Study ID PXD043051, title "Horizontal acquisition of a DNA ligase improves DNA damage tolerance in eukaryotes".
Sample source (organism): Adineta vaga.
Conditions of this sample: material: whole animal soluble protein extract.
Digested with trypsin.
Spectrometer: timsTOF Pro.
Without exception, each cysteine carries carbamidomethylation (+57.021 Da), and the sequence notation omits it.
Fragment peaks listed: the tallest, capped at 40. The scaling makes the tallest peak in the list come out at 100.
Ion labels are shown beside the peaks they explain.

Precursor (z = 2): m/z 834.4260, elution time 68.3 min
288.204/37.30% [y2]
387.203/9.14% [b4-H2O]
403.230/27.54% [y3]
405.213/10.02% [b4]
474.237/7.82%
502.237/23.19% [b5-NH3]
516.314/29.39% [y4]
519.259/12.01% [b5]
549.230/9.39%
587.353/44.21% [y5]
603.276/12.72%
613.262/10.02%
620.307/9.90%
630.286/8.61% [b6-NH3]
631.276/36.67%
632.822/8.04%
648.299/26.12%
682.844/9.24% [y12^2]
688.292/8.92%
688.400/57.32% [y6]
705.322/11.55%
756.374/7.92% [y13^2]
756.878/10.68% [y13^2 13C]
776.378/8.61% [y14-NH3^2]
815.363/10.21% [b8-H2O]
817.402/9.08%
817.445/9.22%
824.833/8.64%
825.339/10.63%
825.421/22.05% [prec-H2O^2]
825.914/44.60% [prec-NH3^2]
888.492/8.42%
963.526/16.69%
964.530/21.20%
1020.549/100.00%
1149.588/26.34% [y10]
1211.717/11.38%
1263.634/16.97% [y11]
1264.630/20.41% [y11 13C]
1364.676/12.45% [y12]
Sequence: VGFTNQGEFTALDIR (almost certain)
Formula: C74H114N20O24
Calculated mass: 1666.8315 Da
Mass error: +3.6 ppm
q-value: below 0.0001
Order not shown by the fragments: V1-G2, Q6-F9, I14-R15